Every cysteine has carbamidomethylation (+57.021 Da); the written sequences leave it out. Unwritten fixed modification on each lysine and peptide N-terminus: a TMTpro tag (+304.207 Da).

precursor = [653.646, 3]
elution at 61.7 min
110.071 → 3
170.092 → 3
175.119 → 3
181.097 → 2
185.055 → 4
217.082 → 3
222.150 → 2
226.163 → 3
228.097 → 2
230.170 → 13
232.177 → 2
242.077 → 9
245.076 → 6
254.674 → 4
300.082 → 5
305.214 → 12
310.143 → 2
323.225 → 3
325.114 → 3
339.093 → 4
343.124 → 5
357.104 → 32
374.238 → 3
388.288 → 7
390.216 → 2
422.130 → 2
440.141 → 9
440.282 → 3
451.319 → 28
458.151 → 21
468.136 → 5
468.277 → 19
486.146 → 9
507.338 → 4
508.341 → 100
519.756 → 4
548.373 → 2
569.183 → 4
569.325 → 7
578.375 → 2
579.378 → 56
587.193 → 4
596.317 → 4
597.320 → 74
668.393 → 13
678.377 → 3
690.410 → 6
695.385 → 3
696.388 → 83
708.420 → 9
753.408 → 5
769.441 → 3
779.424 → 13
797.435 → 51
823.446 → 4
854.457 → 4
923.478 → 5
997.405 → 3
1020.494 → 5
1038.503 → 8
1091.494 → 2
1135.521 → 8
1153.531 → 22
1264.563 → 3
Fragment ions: 451.319: y1, 226.163: y1²⁺, 508.341: y2, 254.674: y2²⁺, 579.378: y3, 708.420: y4, 823.446: y5, 468.277: b1, 597.320: b2, 696.388: b3, 797.435: b4, 854.457: b5, 690.410: y4-H2O, 678.377: b3-H2O, 779.424: b4-H2O, 923.478: b6-H3PO4, 1038.503: b7-H3PO4, 1153.531: b8-H3PO4, 440.282: a1, 569.325: a2, 668.393: a3, 769.441: a4, 217.082: DE-CO internal, 245.076: DE internal, 305.214: whole tag
Best match: YEVTGS(ph)DDEAGK
Probability: 0.98
PTMs: phosphorylation on S6
Elemental formula: C68[13C]14H130N15[15N]4O33P
Calculated mass: 1957.9167 Da
Matched intensity: 72%
Bonds covered: 10 of 11
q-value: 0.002
Observed mass: 1957.916 Da
Specificity: one end was not made by the enzyme
Stretches of unproven order: S6-D7

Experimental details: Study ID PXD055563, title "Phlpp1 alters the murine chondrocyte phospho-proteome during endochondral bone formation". Sampled organism(s): Mus musculus. The sample: material: chondrocytes; extract: phosphopeptide enriched (Fe-NTA); fraction: 11. The digestion used trypsin. Instrument = Orbitrap Fusion Lumos.